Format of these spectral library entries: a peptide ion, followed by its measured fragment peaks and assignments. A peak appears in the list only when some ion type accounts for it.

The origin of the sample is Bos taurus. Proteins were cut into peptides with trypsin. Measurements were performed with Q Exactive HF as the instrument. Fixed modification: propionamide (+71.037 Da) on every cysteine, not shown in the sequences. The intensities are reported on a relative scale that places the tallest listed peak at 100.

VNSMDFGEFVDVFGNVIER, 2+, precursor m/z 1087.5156
(175.1185,21) <y1>
(214.1174,22) <b2>
(283.1401,24) <b3-18>
(301.1498,28) <b3>
(304.1604,18) <y2>
(417.2441,26) <y3>
(516.3098,15) <y4>
(529.1990,11) <b5-18>
(687.3718,53) <y6>
(834.4460,69) <y7>
(933.5095,56) <y8>
(1048.5387,100) <y9>
(1147.6113,68) <y10>
(1294.6776,72) <y11>
(1423.7047,26) <y12>
(1480.7382,67) <y13>
(1627.7985,27) <y14>
(1628.7983,35) <y14+i>
(1742.8414,25) <y15>
(1873.8615,13) <y16>
Estimated confidence: firm, 99%

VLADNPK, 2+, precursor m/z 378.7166
(70.0656,4) <imm. P>
(72.0814,100) <imm. V>
(84.0813,9) <imm. K-17>
(86.0969,49) <imm. L/I>
(87.0557,3) <imm. N>
(88.0397,2) <imm. D>
(129.1025,8) <y1-18>
(130.0862,3) <y1-17>
(147.1130,7) <y1>
(185.1651,71) <a2>
(213.1597,18) <b2>
(226.1549,5) <y2-18>
(244.1659,25) <y2>
(301.1159,2) <internal ADN>
(329.1811,4) <y6^2>
(341.1819,4) <y3-17>
(358.2089,10) <y3>
(370.1998,1) <precursor-17^2>
(473.2351,7) <y4>
(526.2600,2) <y5-18>
(544.2729,65) <y5>
(657.3563,19) <y6>
Estimated confidence: firm, 99%

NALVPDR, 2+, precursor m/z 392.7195
(70.0657,37) <imm. P>
(72.0812,75) <imm. V>
(86.0967,100) <imm. L/I>
(87.0557,12) <a1>
(88.0396,15) <imm. D>
(112.0873,7) <imm. R-17>
(158.0921,38) <a2>
(175.1188,52) <y1>
(186.0873,24) <b2>
(299.1720,9) <b3>
(387.1992,44) <y3>
(486.2663,23) <y4>
(599.3491,23) <y5>
Estimated confidence: good, 90%